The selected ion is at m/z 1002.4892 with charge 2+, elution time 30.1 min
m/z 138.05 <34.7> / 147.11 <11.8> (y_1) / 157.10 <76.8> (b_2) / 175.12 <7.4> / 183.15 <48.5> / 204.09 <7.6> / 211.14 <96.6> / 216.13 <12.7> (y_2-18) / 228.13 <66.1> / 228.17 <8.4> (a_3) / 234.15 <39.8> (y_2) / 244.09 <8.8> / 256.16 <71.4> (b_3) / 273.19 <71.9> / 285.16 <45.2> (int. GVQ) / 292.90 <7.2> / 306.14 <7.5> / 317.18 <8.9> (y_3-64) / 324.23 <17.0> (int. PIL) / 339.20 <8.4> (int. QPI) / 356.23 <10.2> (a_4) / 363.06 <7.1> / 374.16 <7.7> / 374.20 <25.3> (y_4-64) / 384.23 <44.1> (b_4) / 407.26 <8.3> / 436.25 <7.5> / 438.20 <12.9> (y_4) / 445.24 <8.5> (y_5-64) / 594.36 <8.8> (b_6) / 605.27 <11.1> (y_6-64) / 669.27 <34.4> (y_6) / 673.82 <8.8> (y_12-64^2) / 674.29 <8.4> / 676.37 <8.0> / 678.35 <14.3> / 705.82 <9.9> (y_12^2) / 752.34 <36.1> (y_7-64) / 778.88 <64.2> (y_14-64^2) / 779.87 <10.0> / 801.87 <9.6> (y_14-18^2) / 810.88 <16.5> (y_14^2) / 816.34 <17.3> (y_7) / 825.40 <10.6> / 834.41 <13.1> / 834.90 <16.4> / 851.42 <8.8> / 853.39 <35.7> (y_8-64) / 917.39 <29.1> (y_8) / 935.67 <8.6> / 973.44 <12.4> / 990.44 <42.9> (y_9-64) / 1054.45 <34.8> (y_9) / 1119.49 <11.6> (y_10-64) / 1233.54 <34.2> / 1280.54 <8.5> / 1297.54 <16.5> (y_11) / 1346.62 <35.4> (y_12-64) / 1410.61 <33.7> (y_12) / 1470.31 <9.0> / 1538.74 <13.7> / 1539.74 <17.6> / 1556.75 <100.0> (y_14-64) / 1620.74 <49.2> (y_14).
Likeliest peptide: VGVQPILNEHTFC[+57.0215]AGM[+15.9949]SK (confidence 99%)
Modifications: carbamidomethylation on C13 and oxidation on M16
Formula: C86H138N24O27S2
Calculated monoisotopic mass: 2002.9605 Da
Error: +1.7 ppm
Cleavages seen: 12 of 17
Source protein: Haptoglobin (HP, P00738)
Taxon: Homo sapiens
Order not fixed by the main ion series: V1-G2, P5-I6, N8-E9, C13-A14, G15-M16

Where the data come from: In terms of species, the sample is from Homo sapiens. Conditions of this sample: material: lung tissue; clinical group: lung squamous cell carcinoma tumor; method: label-free LC-MS/MS, Q Exactive, basic reversed-phase fractionation; fraction: bRPLC fraction 03. Precursors were fragmented using HCD.